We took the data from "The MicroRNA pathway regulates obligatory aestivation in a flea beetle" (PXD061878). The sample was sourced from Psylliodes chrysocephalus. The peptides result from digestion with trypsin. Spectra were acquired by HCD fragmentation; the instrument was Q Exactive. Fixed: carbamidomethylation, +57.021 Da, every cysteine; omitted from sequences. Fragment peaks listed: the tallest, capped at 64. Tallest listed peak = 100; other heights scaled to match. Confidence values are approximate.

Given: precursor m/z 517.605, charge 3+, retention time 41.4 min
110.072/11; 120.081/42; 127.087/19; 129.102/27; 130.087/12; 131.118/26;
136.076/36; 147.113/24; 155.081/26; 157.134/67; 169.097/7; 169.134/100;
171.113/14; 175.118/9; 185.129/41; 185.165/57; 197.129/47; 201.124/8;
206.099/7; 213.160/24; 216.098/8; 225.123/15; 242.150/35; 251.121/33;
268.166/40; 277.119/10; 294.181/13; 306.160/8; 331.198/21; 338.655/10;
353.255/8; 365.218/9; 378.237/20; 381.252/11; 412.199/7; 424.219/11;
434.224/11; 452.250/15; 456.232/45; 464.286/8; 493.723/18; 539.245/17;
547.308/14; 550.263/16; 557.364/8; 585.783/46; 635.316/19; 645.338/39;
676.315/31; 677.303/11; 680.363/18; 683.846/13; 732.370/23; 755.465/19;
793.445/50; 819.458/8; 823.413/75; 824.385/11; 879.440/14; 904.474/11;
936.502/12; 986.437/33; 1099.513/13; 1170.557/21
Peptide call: IAPVALYFHDNYK
Estimated confidence: 0.99
Mods: none
Calculated monoisotopic mass: 1549.7929 Da
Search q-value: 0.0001
Species: Psylliodes chrysocephalus
Measured neutral mass: 1549.793 Da
Explained peaks:
110.072/11 (immonium H); 120.081/42 (immonium F); 127.087/19 (unassigned); 129.102/27 (y1-H2O); 130.087/12 (y1-NH3); 131.118/26 (unassigned);
136.076/36 (immonium Y); 147.113/24 (y1); 155.081/26 (unassigned); 157.134/67 (a2); 169.097/7 (unassigned); 169.134/100 (unassigned);
171.113/14 (unassigned); 175.118/9 (unassigned); 185.129/41 (b2); 185.165/57 (unassigned); 197.129/47 (unassigned); 201.124/8 (unassigned);
206.099/7 (unassigned); 213.160/24 (unassigned); 216.098/8 (unassigned); 225.123/15 (unassigned); 242.150/35 (unassigned); 251.121/33 (unassigned);
268.166/40 (APV internal); 277.119/10 (unassigned); 294.181/13 (unassigned); 306.160/8 (unassigned); 331.198/21 (unassigned); 338.655/10 (y5²⁺);
353.255/8 (a4); 365.218/9 (unassigned); 378.237/20 (unassigned); 381.252/11 (b4); 412.199/7 (unassigned); 424.219/11 (y3);
434.224/11 (unassigned); 452.250/15 (unassigned); 456.232/45 (y11³⁺); 464.286/8 (unassigned); 493.723/18 (y7²⁺); 539.245/17 (y4);
547.308/14 (unassigned); 550.263/16 (y8²⁺); 557.364/8 (unassigned); 585.783/46 (y9²⁺); 635.316/19 (y10²⁺); 645.338/39 (unassigned);
676.315/31 (unassigned); 677.303/11 (unassigned); 680.363/18 (unassigned); 683.846/13 (y11²⁺); 732.370/23 (unassigned); 755.465/19 (unassigned);
793.445/50 (unassigned); 819.458/8 (unassigned); 823.413/75 (unassigned); 824.385/11 (unassigned); 879.440/14 (unassigned); 904.474/11 (unassigned);
936.502/12 (unassigned); 986.437/33 (y7); 1099.513/13 (y8); 1170.557/21 (y9)
Probably mixed in: LQLSEVAFK/2 at m/z 517.80, with 242.150 = b2, 294.181 = y2, 365.218 = y3, 464.286 = y4, 680.363 = y6, 793.445 = y7